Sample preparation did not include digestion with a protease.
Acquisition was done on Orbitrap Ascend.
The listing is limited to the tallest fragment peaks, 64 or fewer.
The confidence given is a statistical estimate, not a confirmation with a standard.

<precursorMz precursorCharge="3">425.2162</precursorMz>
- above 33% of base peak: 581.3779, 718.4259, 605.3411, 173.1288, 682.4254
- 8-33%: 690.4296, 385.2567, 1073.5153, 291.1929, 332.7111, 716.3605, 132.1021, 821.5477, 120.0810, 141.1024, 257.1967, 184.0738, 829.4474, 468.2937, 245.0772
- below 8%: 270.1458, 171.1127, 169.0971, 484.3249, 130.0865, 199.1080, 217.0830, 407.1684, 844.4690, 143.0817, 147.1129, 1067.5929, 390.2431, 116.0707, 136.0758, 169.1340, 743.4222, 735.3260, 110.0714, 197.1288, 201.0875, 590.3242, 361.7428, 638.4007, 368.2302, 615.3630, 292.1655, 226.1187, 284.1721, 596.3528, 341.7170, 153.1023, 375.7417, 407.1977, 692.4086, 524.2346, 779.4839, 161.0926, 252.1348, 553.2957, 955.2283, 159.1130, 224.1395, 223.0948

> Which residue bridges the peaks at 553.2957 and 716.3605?
The gap is 163.0648, which matches tyrosine (Y), residue mass 163.0633.

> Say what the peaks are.
147.1129: y1
553.2957: y4
716.3605: y5
829.4474: y6
1073.5153: y8
130.0865: y1-NH3
173.1288: a2
136.0758: imm(Y)

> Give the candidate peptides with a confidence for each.
  SIDEIYKYDK - 98%